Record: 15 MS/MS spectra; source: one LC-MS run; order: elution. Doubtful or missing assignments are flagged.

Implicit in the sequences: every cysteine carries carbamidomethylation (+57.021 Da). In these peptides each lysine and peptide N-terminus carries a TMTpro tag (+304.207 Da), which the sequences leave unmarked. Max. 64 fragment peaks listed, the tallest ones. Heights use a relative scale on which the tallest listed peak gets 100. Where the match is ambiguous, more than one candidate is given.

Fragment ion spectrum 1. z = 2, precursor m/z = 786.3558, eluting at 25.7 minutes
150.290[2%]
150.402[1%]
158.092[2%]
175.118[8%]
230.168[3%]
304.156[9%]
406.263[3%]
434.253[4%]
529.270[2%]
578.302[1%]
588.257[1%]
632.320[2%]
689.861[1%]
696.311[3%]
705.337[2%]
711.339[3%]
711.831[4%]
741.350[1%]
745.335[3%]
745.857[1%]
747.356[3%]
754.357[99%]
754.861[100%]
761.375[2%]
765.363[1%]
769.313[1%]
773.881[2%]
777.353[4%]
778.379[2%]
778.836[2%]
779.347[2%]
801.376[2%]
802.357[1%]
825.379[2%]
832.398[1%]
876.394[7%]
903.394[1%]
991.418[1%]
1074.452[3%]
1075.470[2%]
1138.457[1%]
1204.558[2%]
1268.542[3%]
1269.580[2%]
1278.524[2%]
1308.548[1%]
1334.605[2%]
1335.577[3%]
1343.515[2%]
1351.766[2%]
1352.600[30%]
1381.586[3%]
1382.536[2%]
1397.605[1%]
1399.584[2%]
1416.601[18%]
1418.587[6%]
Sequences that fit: {"EM(ox)DEAATAEER": "90%"}
Calculated monoisotopic mass: 1570.7106 Da | Residues whose order the peaks leave open: A5-E9
Assigned peaks: [(158.09, "y1-NH3+"), (175.12, "y1+"), (304.16, "y2+"), (406.26, "a1+"), (434.25, "b1+"), (588.26, "y5-NH3+"), (696.31, "b3+"), (747.36, "y7+"), (754.36, "precursor-CH4SO++"), (754.86, "precursor-CH4SO++ iso1"), (777.35, "precursor-H2O++"), (876.39, "y8+"), (991.42, "y9+"), (1074.45, "y10-CH4SO+"), (1138.46, "y10+"), (1204.56, "b9-CH4SO+"), (1268.54, "b9+"), (1397.61, "b10+")]

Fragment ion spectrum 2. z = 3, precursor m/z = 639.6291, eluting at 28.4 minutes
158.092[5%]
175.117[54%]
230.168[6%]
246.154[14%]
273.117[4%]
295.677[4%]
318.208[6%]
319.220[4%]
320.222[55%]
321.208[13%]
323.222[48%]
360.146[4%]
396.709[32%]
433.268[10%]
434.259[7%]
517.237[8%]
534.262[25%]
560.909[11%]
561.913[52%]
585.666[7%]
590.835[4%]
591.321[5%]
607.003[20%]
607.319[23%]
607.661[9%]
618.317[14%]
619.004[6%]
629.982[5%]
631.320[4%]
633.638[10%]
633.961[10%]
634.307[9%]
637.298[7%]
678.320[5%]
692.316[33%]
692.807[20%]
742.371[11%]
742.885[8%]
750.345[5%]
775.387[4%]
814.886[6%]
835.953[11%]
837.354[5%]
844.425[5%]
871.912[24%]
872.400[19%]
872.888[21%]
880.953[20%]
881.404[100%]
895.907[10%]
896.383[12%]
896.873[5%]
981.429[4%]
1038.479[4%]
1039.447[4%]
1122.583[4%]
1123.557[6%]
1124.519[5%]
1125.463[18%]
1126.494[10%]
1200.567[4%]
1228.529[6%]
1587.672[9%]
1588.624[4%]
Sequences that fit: {"ERSDSGGSSSEPFDR": "99%"}
Calculated monoisotopic mass: 1915.8833 Da | Protein: Protein PRRC2A (PRRC2A, P48634) | Residues whose order the peaks leave open: S3-D4, S5-G6, G7-S8, S10-E11, P12-D14
Assigned peaks: [(158.09, "y1-NH3+"), (175.12, "y1+"), (273.12, "y2-NH3+"), (295.68, "b2++"), (396.71, "b4++"), (434.26, "b1+"), (517.24, "y4-NH3+"), (534.26, "y4+"), (633.64, "precursor-H2O+++"), (633.96, "precursor-NH3+++"), (692.32, "b11++"), (750.35, "y6+"), (775.39, "b4-NH3+"), (837.35, "y7+"), (981.43, "y9+"), (1125.46, "y11+")]

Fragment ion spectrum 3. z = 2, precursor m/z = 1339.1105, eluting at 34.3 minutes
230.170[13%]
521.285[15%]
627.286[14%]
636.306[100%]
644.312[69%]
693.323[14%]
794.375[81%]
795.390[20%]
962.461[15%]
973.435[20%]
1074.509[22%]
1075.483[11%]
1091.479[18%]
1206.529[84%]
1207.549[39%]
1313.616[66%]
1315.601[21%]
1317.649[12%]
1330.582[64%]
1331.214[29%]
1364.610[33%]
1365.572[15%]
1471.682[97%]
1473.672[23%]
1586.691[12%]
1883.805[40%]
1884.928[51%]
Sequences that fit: {"SEDGTPAEDGTPAATGGSQPPSMGR": "90%"}
Calculated monoisotopic mass: 2676.2258 Da | Protein: Myb-binding protein 1A (MYBBP1A, Q9BQG0) | Residues whose order the peaks leave open: S1-E2, P6-A7, G10-T11, P12-A14, G16-Q19, P20-R25
Assigned peaks: [(521.29, "b2+"), (627.29, "y6-NH3+"), (636.31, "b3+"), (644.31, "y6+"), (693.32, "b4+"), (794.38, "b5+"), (962.46, "b7+"), (973.44, "y10+"), (1074.51, "y11+"), (1206.53, "b9+"), (1313.62, "y14+"), (1330.58, "precursor-NH3++"), (1364.61, "b11+"), (1471.68, "y16+"), (1586.69, "y17+"), (1883.81, "y20+")]

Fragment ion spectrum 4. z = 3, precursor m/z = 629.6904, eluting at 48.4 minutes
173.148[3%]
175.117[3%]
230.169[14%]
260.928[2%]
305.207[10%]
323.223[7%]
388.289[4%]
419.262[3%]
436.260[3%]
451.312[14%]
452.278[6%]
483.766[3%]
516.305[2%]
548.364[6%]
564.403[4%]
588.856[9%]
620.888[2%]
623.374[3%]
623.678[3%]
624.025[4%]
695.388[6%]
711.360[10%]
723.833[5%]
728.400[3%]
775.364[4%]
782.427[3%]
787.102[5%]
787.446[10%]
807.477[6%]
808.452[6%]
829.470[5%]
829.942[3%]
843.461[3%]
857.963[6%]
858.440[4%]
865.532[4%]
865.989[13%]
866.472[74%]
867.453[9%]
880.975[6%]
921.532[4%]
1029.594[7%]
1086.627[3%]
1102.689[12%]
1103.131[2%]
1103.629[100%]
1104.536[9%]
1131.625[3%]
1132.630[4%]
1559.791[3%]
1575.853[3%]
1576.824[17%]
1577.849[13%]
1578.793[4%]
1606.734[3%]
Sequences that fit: {"NYEVRPEMLK": "90%"}
Calculated monoisotopic mass: 1886.0581 Da | Residues whose order the peaks leave open: Y2-E3, V4-R5, P6-M8
Assigned peaks: [(419.26, "b1+"), (451.31, "y1+"), (483.77, "b5++"), (564.40, "y2+"), (588.86, "y7++"), (623.68, "precursor-H2O+++"), (624.03, "precursor-NH3+++"), (711.36, "b3+"), (921.53, "y5+")]

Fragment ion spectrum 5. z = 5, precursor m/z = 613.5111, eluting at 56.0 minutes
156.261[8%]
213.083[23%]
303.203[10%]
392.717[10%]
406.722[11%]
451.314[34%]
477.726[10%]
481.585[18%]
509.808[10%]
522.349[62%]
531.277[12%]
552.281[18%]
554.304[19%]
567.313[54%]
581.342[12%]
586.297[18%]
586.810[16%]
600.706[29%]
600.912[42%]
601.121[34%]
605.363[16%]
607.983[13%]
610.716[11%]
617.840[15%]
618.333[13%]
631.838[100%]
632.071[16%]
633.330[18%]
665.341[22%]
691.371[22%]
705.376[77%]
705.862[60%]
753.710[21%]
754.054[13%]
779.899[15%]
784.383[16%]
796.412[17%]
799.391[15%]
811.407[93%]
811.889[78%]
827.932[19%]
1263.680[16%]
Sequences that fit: {"LRFPAEDEFPDLSAHNNHM(ox)AK": "90%"}
Calculated monoisotopic mass: 3062.5529 Da | Protein: Creatine kinase B-type (CKB, P12277) | Residues whose order the peaks leave open: L1-E6, P10-D11, S13-A14, H15-M19
Assigned peaks: [(451.31, "y1+"), (481.59, "y10+++"), (509.81, "b6++"), (522.35, "y2+"), (552.28, "y12+++"), (554.30, "y7-CH4SO++"), (567.31, "b7++"), (586.30, "y7++"), (631.84, "b8++"), (665.34, "y9++"), (705.38, "b9++"), (811.41, "b11++"), (827.93, "y12++")]

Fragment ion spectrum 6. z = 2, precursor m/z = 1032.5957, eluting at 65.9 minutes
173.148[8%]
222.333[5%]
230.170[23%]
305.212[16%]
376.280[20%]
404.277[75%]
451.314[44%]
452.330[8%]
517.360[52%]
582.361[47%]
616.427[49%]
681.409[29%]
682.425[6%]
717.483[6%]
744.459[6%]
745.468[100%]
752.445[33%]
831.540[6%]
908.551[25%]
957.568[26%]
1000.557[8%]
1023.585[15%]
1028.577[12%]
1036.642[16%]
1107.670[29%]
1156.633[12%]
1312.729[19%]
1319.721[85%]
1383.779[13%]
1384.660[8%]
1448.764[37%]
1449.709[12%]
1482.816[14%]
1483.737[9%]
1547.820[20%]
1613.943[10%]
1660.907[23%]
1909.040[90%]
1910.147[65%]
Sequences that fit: {"VLVEPDAGAGVAVMK": "99%"}
Calculated monoisotopic mass: 2063.1946 Da | Protein: Enoyl-CoA delta isomerase 1, mitochondrial (ECI1, P42126) | Residues whose order the peaks leave open: P5-D6, G8-A9, G10-V11
Assigned peaks: [(305.21, "whole tag"), (376.28, "a1+"), (404.28, "b1+"), (451.31, "y1+"), (517.36, "b2+"), (582.36, "y2+"), (616.43, "b3+"), (681.41, "y3+"), (745.47, "b4+"), (752.45, "y4+"), (908.55, "y6+"), (957.57, "b6+"), (1023.59, "precursor-H2O++"), (1028.58, "b7+"), (1156.63, "b9+"), (1312.73, "b11+"), (1319.72, "y11+"), (1383.78, "b12+"), (1448.76, "y12+"), (1482.82, "b13+"), (1547.82, "y13+"), (1660.91, "y14+")]

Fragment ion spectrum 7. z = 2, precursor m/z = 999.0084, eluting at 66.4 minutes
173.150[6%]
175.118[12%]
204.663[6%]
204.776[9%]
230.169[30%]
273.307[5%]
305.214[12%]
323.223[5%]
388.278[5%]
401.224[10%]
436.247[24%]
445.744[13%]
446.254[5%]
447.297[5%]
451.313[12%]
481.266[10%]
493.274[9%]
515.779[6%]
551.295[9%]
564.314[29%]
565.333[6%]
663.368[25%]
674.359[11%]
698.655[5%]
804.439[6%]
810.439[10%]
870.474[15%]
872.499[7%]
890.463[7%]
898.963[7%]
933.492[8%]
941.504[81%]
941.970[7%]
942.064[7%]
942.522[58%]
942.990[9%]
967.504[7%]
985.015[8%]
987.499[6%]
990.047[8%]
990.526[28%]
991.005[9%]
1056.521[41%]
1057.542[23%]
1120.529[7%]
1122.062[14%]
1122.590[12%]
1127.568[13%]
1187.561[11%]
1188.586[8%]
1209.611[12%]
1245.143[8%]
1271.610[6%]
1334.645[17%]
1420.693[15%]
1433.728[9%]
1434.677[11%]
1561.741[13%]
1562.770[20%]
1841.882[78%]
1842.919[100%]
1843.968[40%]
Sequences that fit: {"MGAVFMDAPVSGGVGAAR": "99%"}
Calculated monoisotopic mass: 1996.0195 Da | Residues whose order the peaks leave open: P9-V10, S11-A17
Assigned peaks: [(175.12, "y1+"), (305.21, "whole tag"), (436.25, "b1+"), (493.27, "b2+"), (564.31, "b3+"), (674.36, "y8+"), (810.44, "b5+"), (870.47, "y10+"), (941.50, "b6+"), (1056.52, "b7+"), (1127.57, "b8+"), (1187.56, "y13+"), (1334.65, "y14+"), (1433.73, "y15+")]

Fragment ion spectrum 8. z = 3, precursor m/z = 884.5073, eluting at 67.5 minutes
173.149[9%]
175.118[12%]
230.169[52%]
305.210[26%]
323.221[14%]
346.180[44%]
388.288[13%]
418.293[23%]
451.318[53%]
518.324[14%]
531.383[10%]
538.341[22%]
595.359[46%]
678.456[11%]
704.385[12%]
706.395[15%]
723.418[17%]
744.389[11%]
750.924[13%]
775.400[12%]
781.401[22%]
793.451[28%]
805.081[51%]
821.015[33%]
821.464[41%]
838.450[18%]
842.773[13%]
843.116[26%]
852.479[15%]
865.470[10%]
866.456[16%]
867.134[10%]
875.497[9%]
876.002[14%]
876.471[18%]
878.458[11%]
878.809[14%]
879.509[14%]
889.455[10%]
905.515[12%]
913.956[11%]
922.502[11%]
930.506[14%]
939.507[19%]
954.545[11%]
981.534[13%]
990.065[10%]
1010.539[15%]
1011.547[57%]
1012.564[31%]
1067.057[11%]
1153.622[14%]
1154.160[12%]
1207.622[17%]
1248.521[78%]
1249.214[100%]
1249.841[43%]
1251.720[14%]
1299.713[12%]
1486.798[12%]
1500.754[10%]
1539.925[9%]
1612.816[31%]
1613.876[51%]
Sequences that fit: {"LLFDETQGKPAVAVIDNGR": "90%"}
Calculated monoisotopic mass: 2650.4939 Da | Protein: Structural maintenance of chromosomes flexible hinge domain-containing protein 1 (SMCHD1, A6NHR9) | Residues whose order the peaks leave open: F3-E5, T6-K9, P10-V12, V14-D16, N17-G18
Assigned peaks: [(175.12, "y1+"), (305.21, "whole tag"), (346.18, "y3+"), (418.29, "b1+"), (531.38, "b2+"), (744.39, "y7+"), (878.81, "precursor-NH3+++"), (922.50, "b5+"), (954.55, "b12++"), (990.07, "b13++"), (1011.55, "y10+")]

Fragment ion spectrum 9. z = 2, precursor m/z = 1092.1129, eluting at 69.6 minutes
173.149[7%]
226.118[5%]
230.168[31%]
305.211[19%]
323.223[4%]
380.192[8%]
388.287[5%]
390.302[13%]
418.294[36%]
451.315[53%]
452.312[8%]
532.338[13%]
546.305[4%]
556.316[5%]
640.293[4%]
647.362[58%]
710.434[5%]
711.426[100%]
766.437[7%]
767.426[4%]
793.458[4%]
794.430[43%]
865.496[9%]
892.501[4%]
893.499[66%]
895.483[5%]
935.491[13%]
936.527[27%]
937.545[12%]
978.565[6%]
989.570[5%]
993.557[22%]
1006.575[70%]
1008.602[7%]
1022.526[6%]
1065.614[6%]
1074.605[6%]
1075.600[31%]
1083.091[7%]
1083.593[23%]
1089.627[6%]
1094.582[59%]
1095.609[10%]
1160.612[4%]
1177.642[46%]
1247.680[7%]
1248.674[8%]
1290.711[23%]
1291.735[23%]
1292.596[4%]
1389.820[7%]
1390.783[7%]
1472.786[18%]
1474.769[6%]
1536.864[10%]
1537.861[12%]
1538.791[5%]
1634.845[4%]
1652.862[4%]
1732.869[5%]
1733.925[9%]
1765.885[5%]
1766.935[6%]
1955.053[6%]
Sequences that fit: {"INDFVLSPGPQPYK": "99%"}
Calculated monoisotopic mass: 2182.2283 Da | Residues whose order the peaks leave open: S7-P8, P10-Q11, P12-Y13
Assigned peaks: [(226.12, "int(PQ)"), (305.21, "whole tag"), (380.19, "int(PGPQ)"), (390.30, "a1+"), (418.29, "b1+"), (451.32, "y1+"), (532.34, "b2+"), (647.36, "b3+"), (711.43, "y3+"), (766.44, "a4+"), (794.43, "b4+"), (865.50, "a5+"), (893.50, "b5+"), (936.53, "y5+"), (993.56, "y6+"), (1006.58, "b6+"), (1075.60, "b7-H2O+"), (1083.09, "precursor-H2O++"), (1083.59, "precursor-NH3++"), (1160.61, "y8-NH3+"), (1177.64, "y8+"), (1247.68, "b9+"), (1248.67, "b9+ iso1"), (1290.71, "y9+"), (1472.79, "b11+"), (1536.86, "y11+"), (1537.86, "y11+ iso1"), (1634.85, "y12-NH3+")]

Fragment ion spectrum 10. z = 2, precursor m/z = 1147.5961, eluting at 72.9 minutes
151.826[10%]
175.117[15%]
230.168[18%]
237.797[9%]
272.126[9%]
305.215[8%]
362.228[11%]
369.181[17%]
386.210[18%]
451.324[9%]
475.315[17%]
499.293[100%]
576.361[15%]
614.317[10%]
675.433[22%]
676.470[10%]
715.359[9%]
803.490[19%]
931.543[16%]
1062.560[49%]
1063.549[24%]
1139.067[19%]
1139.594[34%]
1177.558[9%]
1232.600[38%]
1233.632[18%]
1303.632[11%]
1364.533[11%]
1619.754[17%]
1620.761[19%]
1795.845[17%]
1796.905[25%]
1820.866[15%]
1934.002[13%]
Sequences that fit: {"GLTVQQWDALYTDLPNR": "99%"}
Calculated monoisotopic mass: 2293.2027 Da | Residues whose order the peaks leave open: A9-Y11, P15-N16
Assigned peaks: [(175.12, "y1+"), (362.23, "b1+"), (369.18, "y3-NH3+"), (386.21, "y3+"), (475.32, "b2+"), (499.29, "y4+"), (576.36, "b3+"), (614.32, "y5+"), (675.43, "b4+"), (715.36, "y6+"), (803.49, "b5+"), (931.54, "b6+"), (1062.56, "y9+"), (1139.07, "precursor-NH3++"), (1177.56, "y10+"), (1619.75, "y13+"), (1620.76, "y13+ iso1")]

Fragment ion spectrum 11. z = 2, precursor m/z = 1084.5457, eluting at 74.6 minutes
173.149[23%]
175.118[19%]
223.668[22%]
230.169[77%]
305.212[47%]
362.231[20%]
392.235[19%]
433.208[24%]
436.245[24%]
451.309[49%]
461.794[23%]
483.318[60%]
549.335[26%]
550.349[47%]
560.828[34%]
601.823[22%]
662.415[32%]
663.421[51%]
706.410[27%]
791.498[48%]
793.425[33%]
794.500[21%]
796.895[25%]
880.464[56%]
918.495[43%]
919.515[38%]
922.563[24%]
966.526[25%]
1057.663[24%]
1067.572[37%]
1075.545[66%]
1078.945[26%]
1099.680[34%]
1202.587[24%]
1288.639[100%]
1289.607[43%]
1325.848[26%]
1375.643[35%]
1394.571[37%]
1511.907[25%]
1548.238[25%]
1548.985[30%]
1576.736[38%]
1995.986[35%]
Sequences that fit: {"SSLNSSPWSGLMALGNSR": "90%"}
Calculated monoisotopic mass: 2167.1016 Da | Residues whose order the peaks leave open: S1-L3, P7-S9, G10-L14, G15-S17
Assigned peaks: [(175.12, "y1+"), (305.21, "whole tag"), (433.21, "y4+"), (706.41, "b4+"), (793.43, "b5+"), (880.46, "b6+"), (918.50, "y9+"), (1075.55, "precursor-H2O++"), (1288.64, "y12+"), (1375.64, "y13+"), (1576.74, "y15+")]

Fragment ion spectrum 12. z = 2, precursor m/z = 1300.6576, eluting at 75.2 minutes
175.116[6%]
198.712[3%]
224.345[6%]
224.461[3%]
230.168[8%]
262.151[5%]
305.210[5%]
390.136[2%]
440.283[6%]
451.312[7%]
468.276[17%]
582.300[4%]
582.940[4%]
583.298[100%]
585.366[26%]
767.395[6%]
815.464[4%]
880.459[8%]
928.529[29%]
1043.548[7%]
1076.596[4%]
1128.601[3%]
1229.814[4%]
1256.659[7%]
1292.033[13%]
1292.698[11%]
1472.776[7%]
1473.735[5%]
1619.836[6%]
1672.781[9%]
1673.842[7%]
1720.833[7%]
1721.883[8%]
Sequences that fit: {"YDPSLTFSENVDLTEPIISR": "99%"}
Calculated monoisotopic mass: 2599.3342 Da | Residues whose order the peaks leave open: P3-S4, S8-E9, N10-V11, T14-E15, P16-I18
Assigned peaks: [(175.12, "y1+"), (262.15, "y2+"), (440.28, "a1+"), (468.28, "b1+"), (583.30, "b2+"), (585.37, "y5+"), (767.40, "b4+"), (815.46, "y7+"), (880.46, "b5+"), (928.53, "y8+"), (1043.55, "y9+"), (1128.60, "b7+"), (1256.66, "y11+"), (1472.78, "y13+"), (1619.84, "y14+"), (1672.78, "b12+"), (1720.83, "y15+")]

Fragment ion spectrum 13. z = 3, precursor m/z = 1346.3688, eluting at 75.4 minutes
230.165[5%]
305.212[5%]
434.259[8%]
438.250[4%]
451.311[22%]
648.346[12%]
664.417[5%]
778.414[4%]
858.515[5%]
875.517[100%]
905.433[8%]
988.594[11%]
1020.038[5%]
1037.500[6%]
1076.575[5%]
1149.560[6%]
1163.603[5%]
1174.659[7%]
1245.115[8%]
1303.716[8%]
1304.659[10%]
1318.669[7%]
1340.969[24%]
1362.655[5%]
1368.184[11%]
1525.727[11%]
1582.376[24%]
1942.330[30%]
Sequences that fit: {"EVDEQMLNVQNKNSSYFVEWIPNNVK": "90%"}
Calculated monoisotopic mass: 4036.1186 Da | Residues whose order the peaks leave open: V2-D3, E4-Q5, M6-L7, N8-V9, Q10-V18, P22-N23, N24-V25
Assigned peaks: [(305.21, "whole tag"), (434.26, "b1+"), (451.31, "y1+"), (648.35, "b3+"), (664.42, "y3+"), (875.52, "y5+"), (905.43, "b5+"), (988.59, "y6+"), (1149.56, "b7+"), (1174.66, "y7+"), (1303.72, "y8+"), (1362.66, "b9+")]

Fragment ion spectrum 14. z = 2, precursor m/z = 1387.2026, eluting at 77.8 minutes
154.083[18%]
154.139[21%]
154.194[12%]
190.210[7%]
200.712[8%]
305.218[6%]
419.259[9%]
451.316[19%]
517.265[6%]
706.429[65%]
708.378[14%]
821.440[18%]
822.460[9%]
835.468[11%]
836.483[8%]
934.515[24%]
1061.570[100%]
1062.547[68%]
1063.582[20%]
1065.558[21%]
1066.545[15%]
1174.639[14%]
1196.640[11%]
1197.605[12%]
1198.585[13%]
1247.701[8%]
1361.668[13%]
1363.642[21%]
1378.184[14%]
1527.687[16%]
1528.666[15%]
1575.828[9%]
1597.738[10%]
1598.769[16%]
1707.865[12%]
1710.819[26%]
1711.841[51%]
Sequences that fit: {"NGM(ox)TVLMMGSADALPEEPSAK": "40%", "NGMTVLM(ox)MGSADALPEEPSAK": "30%", "NGMTVLMM(ox)GSADALPEEPSAK": "20%"}
Protein: Ubiquitin carboxyl-terminal hydrolase 14 (USP14, Q0IIF7)
Assigned peaks (top candidate): [(419.26, "b1+"), (451.32, "y1+"), (706.43, "y4+"), (835.47, "y5+"), (1061.57, "y7+"), (1174.64, "y8+"), (1198.59, "b8+"), (1378.18, "precursor-H2O++"), (1575.83, "y13+")]

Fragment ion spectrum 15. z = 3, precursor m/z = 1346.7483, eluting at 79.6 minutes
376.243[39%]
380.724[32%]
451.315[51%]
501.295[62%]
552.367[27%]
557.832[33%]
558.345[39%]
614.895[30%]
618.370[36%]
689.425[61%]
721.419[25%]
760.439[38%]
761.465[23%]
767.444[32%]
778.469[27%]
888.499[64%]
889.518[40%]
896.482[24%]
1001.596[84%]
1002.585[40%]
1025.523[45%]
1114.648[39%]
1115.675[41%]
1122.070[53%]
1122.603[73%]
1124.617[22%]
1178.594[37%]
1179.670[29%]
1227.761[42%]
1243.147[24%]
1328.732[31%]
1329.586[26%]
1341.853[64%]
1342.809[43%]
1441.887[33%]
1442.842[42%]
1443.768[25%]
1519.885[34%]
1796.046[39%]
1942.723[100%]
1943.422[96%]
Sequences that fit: {"ALEAAQIIIDVLQLPMSKEELVEESQTK": "90%"}
Calculated monoisotopic mass: 4037.2792 Da | Protein: Pseudouridine-5'-phosphatase (PUDP, Q08623) | Residues whose order the peaks leave open: A1-E3, L12-L21, S25-Q26
Assigned peaks: [(451.32, "y1+"), (552.37, "y2+"), (618.37, "b3+"), (689.43, "b4+"), (760.44, "b5+"), (767.44, "y4+"), (888.50, "b6+"), (1001.60, "b7+"), (1025.52, "y6+"), (1124.62, "y7+"), (1227.76, "b9+"), (1342.81, "b10+"), (1441.89, "b11+")]

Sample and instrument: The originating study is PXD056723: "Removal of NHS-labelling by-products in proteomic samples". The study's record names Homo sapiens and Bos taurus. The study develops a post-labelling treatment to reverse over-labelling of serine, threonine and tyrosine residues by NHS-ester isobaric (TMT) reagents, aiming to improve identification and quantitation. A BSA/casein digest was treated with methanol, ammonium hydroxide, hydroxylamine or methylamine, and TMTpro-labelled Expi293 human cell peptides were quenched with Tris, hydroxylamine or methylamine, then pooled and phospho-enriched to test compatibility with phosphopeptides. Protease for the digest: trypsin. Note that the data were acquired on Orbitrap Ascend with HCD fragmentation.